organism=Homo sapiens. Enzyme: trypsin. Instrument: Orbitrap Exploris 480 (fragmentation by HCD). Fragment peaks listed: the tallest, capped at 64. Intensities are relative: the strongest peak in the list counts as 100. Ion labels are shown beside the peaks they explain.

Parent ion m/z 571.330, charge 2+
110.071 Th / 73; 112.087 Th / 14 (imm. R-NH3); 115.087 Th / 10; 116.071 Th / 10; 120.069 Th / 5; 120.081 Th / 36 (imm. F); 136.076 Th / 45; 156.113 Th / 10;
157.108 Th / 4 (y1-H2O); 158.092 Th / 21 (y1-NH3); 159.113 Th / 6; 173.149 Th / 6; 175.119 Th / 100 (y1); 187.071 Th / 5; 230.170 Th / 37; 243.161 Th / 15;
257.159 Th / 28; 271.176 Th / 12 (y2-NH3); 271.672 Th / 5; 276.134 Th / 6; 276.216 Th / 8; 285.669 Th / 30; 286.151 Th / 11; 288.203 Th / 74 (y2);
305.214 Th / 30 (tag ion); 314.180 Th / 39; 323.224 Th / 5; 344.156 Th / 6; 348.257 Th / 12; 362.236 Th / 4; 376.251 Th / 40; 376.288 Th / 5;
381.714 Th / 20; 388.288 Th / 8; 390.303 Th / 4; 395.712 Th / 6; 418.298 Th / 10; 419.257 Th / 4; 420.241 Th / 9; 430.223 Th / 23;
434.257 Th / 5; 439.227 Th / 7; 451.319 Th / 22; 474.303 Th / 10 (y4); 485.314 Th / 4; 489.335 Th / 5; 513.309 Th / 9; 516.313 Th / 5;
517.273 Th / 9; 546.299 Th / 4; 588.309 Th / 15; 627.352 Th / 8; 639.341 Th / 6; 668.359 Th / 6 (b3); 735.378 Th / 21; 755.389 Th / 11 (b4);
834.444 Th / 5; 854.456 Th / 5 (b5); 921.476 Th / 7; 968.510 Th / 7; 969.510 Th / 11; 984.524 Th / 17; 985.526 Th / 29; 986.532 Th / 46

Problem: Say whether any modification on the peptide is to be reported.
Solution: Yes. What should be reported: a TMTpro tag on the N-terminus.

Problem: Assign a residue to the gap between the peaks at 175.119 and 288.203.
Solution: A gap of 113.084 fits leucine or isoleucine (L/I), residue mass 113.084.

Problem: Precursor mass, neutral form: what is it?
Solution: The neutral mass is 1140.645 Da, from (m/z − 1.00728) × 2.

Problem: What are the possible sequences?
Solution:
1. (tmtpro)-FSESVLR (95%)